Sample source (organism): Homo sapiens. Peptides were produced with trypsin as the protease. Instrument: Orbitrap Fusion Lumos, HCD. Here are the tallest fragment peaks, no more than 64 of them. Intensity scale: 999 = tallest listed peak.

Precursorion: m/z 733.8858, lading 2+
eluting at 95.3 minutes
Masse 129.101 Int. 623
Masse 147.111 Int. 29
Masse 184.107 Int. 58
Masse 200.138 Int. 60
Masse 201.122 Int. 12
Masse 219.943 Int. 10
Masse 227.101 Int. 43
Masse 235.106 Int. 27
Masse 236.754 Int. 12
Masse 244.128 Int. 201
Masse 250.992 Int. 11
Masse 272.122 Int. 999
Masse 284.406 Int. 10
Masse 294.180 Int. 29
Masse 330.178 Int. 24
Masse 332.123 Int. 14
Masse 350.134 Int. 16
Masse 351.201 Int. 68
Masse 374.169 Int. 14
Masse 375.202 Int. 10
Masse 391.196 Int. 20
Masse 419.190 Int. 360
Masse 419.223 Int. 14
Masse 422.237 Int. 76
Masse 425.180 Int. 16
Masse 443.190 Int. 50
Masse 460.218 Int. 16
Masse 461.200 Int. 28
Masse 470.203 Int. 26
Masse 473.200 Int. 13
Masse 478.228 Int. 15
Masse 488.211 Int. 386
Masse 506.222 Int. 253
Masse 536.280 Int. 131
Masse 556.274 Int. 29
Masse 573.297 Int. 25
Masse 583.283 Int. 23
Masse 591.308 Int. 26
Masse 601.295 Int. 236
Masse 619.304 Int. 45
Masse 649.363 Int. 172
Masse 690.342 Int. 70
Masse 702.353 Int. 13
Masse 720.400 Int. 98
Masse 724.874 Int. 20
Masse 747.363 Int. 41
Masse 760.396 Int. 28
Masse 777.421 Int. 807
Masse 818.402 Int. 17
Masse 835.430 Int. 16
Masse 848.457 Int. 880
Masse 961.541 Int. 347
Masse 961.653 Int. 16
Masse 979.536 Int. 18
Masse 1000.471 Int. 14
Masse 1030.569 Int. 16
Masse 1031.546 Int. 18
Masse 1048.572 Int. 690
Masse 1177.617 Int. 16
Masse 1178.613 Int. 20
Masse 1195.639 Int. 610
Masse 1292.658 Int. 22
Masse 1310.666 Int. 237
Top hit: (cam)-VDFSLAGALNAGFK (90%)
Calculated monoisotopic mass: 1465.7565 Da
Explained intensity: 93%
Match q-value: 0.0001
Measured neutral mass: 1465.757 Da
Explained peaks: b2 (272.12) | y9 (848.46) | y8 (777.42) | y11 (1048.57) | a1 (129.10) | y12 (1195.64) | b4-H2O (488.21) | b3 (419.19) | y10 (961.54) | b4 (506.22) | y13 (1310.67) | b5-H2O (601.30) | a2 (244.13) | y6 (649.36) | y5 (536.28) | y7 (720.40) | y4 (422.24) | b6 (690.34) | y3 (351.20) | b5 (619.30) | b7 (747.36) | y1 (147.11) | y2 (294.18) | y8-NH3 (760.40) | internal FS (235.11) | a5 (591.31) | y13-H2O (1292.66) | a3 (391.20) | parent-H2O(2+) (724.87) | y12-NH3 (1178.61) | y11-NH3 (1031.55) | b8 (818.40) | y11-H2O (1030.57) | internal DFS (350.13) | a4 (478.23) | internal FSLA (419.22) | internal DFS-H2O (332.12) | internal SL (201.12)